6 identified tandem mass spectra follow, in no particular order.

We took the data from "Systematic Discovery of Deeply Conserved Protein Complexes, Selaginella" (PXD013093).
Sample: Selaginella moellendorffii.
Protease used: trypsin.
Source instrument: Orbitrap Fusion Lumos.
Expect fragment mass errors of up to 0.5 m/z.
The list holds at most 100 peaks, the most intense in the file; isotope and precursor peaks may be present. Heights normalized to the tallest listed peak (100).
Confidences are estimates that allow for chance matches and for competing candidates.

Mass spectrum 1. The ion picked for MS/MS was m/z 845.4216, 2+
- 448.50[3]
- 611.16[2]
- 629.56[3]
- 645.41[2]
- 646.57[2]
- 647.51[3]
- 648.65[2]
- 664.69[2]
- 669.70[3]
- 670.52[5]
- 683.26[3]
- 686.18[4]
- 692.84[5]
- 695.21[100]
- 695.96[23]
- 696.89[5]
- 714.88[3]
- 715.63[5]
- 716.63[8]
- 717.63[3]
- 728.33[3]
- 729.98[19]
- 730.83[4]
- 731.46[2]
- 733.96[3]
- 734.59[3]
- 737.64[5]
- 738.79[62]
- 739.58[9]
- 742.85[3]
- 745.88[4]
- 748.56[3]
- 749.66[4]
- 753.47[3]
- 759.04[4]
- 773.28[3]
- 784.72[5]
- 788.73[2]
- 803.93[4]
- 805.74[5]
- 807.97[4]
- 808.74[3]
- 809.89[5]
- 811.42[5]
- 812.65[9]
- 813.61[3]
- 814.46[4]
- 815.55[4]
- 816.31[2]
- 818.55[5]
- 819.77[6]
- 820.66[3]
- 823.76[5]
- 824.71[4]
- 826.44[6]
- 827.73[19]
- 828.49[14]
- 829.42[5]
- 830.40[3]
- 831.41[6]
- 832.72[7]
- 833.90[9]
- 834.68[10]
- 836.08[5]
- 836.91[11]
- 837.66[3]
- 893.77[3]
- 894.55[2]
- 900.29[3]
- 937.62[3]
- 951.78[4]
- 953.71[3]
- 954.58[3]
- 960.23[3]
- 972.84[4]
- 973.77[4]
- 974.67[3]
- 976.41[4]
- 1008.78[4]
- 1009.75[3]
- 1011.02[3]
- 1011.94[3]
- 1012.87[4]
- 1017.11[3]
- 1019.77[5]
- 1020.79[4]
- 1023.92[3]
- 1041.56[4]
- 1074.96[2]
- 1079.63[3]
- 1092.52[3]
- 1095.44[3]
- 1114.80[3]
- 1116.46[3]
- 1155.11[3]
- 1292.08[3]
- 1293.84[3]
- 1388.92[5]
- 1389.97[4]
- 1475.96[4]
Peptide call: TLSPPDADGVSNFELK [85%]
Mods: none; Elemental formula: C74H116N18O27; Precursor mass error: +1.7 ppm; Share of listed intensity explained: 32%; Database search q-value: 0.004; Neutral mass: 1688.829 Da; Order taken from the database: T1-L2, P4-D6, D8-V10, S11-K16
Identified fragments: 695.21 y13(2+) | 737.64 y6 | 738.79 y14(2+) | 953.71 b10 | 1008.78 y9 | 1009.75 y9 M+1 | 1079.63 y10 | 1388.92 y13 | 1389.97 y13 M+1 | 1475.96 y14

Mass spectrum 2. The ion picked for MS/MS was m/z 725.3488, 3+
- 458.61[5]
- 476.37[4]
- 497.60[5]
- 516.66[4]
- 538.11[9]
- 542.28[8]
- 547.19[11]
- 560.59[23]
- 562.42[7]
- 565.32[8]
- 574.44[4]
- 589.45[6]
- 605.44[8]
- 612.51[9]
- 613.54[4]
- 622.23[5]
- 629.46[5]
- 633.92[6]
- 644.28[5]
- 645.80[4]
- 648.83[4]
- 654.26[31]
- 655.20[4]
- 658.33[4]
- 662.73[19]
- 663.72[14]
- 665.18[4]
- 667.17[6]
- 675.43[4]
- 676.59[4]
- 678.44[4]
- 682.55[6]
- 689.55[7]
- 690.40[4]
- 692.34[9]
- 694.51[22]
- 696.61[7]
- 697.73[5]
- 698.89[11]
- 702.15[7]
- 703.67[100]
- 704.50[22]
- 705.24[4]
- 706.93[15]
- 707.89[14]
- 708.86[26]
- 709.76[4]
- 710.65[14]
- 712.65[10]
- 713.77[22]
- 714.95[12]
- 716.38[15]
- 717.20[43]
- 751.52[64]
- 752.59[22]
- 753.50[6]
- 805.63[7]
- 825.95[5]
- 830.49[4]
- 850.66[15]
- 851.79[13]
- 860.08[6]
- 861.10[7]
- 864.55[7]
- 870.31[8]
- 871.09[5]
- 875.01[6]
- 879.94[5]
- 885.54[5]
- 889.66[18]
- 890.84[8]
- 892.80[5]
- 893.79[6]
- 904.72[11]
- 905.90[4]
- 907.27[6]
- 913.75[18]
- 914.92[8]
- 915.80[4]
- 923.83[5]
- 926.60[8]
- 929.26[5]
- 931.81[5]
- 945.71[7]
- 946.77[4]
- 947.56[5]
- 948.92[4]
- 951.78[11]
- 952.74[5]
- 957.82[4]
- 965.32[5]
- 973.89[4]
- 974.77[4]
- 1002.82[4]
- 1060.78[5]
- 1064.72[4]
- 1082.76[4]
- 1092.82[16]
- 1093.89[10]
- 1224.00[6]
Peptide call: DLVAAGHEVTVMTVGEESSDK [99%]
Mods: none; Elemental formula: C90H148N24O36S; Precursor mass error: +1.7 ppm; Share of listed intensity explained: 38%; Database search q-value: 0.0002; Neutral mass: 2173.025 Da; Order taken from the database: D1-V11, S19-K21
Identified fragments: 538.11 b11-18(2+) | 547.19 b11(2+) | 612.51 b12(2+) | 654.26 b13-18(2+) | 694.51 y6 | 703.67 b14-18(2+) | 712.65 b14(2+) | 751.52 y7 | 752.59 y7 M+1 | 805.63 b16(2+) | 850.66 y8 | 870.31 b17(2+) | 904.72 b18-18(2+) | 913.75 b18(2+) | 951.78 y9 | 952.74 y9 M+1 | 1082.76 y10 | 1092.82 b11 | 1093.89 b11 M+1

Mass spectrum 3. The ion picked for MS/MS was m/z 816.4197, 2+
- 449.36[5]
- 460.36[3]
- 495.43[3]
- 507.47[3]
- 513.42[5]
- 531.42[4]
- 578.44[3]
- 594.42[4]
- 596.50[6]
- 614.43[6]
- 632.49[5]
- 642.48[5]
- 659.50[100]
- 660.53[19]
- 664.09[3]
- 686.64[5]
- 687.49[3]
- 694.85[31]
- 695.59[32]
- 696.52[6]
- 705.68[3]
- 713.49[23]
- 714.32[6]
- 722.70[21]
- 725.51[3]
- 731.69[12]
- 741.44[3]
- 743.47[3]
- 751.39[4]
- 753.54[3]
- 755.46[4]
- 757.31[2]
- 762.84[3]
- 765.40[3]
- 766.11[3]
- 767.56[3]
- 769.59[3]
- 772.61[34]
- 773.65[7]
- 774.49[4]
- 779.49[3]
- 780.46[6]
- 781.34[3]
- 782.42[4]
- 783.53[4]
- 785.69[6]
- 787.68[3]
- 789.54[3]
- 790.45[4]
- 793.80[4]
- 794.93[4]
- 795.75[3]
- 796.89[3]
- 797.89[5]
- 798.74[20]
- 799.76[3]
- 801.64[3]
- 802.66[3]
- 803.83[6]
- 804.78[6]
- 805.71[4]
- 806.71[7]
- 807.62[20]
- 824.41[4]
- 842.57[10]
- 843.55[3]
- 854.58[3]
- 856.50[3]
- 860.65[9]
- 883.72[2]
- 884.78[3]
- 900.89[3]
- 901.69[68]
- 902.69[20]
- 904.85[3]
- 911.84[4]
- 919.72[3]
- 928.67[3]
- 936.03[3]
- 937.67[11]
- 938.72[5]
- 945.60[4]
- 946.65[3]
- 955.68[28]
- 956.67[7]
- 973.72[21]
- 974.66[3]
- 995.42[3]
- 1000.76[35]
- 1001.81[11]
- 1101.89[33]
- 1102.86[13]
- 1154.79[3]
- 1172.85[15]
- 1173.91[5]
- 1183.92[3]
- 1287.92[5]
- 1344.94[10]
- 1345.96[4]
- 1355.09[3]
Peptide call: TSVGDATVEIPLGNMK [99%]
Mods: none; Elemental formula: C69H118N18O25S; Precursor mass error: +0.8 ppm; Share of listed intensity explained: 65%; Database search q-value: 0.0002; Neutral mass: 1630.825 Da; Order taken from the database: T1-S2, P11-L12, G13-K16
Identified fragments: 449.36 y4 | 460.36 b5 | 513.42 b6-18 | 531.42 b6 | 614.43 b7-18 | 632.49 b7 | 642.48 y6-17 | 659.50 y6 | 660.53 y6 M+1 | 713.49 b8-18 or y14-18(2+) | 722.70 y14(2+) | 731.69 b8 | 772.61 y7 | 773.65 y7 M+1 | 807.62 prec-18(2+) | 842.57 b9-18 | 843.55 b9-18 M+1 | 860.65 b9 | 883.72 y8-18 | 901.69 y8 | 902.69 y8 M+1 | 955.68 b10-18 | 956.67 b10-18 M+1 | 973.72 b10 | 974.66 b10 M+1 | 1000.76 y9 | 1001.81 y9 M+1 | 1101.89 y10 | 1102.86 y10 M+1 | 1154.79 y11-18 | 1172.85 y11 | 1173.91 y11 M+1 | 1287.92 y12 | 1344.94 y13 | 1345.96 y13 M+1

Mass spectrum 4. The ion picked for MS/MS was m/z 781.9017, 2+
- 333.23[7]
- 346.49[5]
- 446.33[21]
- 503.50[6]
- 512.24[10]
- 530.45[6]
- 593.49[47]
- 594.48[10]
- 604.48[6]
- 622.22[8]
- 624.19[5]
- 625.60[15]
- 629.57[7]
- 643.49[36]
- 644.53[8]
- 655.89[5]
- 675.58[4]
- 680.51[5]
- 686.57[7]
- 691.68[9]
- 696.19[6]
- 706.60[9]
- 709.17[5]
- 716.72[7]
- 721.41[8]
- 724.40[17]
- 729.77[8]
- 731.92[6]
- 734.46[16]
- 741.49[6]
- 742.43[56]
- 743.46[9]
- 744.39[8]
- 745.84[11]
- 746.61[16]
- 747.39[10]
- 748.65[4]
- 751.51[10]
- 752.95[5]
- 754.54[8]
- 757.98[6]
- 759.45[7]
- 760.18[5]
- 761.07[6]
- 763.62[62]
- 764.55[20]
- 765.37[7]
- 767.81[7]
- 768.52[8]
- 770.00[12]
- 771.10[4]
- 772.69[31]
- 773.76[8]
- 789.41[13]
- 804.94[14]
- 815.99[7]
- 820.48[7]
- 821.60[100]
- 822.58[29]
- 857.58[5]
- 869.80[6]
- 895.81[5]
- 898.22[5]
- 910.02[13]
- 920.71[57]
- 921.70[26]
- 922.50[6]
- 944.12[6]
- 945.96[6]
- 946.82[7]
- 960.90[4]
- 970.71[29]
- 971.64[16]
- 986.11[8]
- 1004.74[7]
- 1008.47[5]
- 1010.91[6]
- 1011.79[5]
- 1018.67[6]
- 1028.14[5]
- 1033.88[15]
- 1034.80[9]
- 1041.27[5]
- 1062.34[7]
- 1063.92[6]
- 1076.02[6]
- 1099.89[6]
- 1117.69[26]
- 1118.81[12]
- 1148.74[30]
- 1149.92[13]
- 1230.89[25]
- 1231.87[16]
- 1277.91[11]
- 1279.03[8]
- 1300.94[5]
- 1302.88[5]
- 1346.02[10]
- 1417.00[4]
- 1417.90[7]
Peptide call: GDLEDLVDLFLDAK [99%]
Mods: none; Elemental formula: C70H111N15O25; Precursor mass error: +0.8 ppm; Share of listed intensity explained: 57%; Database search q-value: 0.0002; Source protein: RuvB-like helicase (SELMODRAFT_231785, D8R4G5); Neutral mass: 1561.789 Da; Order taken from the database: G1-L3
Identified fragments: 333.23 y3 | 446.33 y4 | 512.24 b5-18 | 530.45 b5 | 593.49 y5 | 594.48 y5 M+1 | 625.60 b6-18 | 643.49 b6 | 644.53 b6 M+1 | 706.60 y6 | 724.40 b7-18 | 742.43 b7 | 743.46 b7 M+1 | 772.69 prec-18(2+) | 821.60 y7 | 822.58 y7 M+1 | 857.58 b8 | 920.71 y8 | 921.70 y8 M+1 | 970.71 b9 | 971.64 b9 M+1 | 1033.88 y9 | 1034.80 y9 M+1 | 1117.69 b10 | 1118.81 b10 M+1 | 1148.74 y10 | 1149.92 y10 M+1 | 1230.89 b11 | 1231.87 b11 M+1 | 1277.91 y11 | 1279.03 y11 M+1 | 1346.02 b12 | 1417.00 b13

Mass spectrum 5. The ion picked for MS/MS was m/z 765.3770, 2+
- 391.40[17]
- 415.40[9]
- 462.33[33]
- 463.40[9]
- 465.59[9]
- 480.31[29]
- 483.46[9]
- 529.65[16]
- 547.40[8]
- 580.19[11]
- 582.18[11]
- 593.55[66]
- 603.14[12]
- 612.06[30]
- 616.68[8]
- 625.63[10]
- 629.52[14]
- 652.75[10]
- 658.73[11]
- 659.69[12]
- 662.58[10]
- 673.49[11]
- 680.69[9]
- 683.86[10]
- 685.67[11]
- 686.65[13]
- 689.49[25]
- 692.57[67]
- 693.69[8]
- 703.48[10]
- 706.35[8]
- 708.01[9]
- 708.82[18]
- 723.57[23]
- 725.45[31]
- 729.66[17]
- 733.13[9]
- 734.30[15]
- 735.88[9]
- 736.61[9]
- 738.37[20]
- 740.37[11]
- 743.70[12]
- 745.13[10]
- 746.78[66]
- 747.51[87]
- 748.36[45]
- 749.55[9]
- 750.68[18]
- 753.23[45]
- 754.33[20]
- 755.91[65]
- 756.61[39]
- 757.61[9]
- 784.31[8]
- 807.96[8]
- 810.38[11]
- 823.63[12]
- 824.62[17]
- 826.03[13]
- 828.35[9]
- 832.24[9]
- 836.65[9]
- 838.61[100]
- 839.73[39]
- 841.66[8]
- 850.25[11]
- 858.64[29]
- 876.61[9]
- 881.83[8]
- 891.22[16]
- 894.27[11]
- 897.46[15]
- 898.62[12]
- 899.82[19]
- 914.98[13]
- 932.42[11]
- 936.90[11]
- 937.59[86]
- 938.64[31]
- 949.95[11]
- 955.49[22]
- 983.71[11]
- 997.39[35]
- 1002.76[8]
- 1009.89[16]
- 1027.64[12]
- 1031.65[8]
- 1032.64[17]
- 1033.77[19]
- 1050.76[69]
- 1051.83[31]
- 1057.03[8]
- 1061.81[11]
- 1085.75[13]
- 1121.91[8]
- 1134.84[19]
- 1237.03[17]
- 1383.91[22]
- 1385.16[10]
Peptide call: (-17.03)-QPVTALVDGDADAFK [98%]
Mods: cyclisation to pyroglutamate on the N-terminus; Elemental formula: C68H104N16O24; Precursor mass error: -1.0 ppm; Share of listed intensity explained: 34%; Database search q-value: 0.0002; Neutral mass: 1528.739 Da; Order taken from the database: Q1-V3, T4-A5, G9-F14
Identified fragments: 391.40 b4-18 | 480.31 y4 or b5 | 593.55 b6 | 612.06 y12(2+) | 692.57 b7 | 693.69 b7 M+1 | 723.57 y7 | 755.91 prec-18(2+) | 838.61 y8 | 839.73 y8 M+1 | 937.59 y9 | 938.64 y9 M+1 | 1050.76 y10 | 1051.83 y10 M+1 | 1383.91 b14

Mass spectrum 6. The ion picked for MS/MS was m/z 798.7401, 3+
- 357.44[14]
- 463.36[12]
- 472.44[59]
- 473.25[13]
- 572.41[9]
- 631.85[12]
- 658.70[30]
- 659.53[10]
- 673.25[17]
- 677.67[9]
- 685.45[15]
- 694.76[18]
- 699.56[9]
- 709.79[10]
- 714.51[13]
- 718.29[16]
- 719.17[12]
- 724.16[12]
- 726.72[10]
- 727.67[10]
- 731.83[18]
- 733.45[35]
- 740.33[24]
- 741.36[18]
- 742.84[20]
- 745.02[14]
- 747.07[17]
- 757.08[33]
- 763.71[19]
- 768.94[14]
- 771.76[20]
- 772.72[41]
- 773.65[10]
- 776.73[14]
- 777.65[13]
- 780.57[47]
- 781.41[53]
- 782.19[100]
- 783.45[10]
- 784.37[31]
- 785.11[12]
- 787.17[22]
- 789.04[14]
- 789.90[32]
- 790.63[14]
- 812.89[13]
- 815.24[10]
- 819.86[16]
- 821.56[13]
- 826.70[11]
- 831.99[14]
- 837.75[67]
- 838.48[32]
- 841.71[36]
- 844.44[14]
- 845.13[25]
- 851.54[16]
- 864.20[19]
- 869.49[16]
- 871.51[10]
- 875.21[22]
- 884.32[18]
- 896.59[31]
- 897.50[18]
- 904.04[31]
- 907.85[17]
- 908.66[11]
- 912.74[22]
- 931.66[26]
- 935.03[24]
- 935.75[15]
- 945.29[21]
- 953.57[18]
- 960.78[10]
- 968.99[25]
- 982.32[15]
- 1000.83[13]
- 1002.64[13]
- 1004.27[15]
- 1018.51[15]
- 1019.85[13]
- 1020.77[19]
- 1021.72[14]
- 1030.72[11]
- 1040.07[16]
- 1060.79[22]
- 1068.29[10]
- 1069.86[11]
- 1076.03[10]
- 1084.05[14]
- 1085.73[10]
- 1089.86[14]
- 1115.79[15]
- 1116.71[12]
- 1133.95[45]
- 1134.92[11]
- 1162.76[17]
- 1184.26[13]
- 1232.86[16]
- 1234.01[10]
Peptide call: EETVEYVVALVDEM(+15.99)LSVDPIK [95%]
Mods: oxidation on M14; Elemental formula: C106H172N22O38S; Precursor mass error: +2.5 ppm; Share of listed intensity explained: 19%; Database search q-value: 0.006; Neutral mass: 2393.198 Da; Order taken from the database: E1-T3, E5-A9, L10-V11, D12-M14, I20-K21
Identified fragments: 357.44 y3 | 472.44 y4 | 473.25 y4 M+1 | 658.70 y6 | 659.53 y6 M+1 | 733.45 b6-18 | 771.76 y7 | 912.74 b16(2+) | 931.66 b8-18 | 968.99 y17(2+) | 1018.51 y18(2+) | 1019.85 b18(2+) | 1020.77 b9 | 1021.72 b9 M+1 | 1068.29 b19(2+) | 1162.76 y10 | 1232.86 b11 | 1234.01 b11 M+1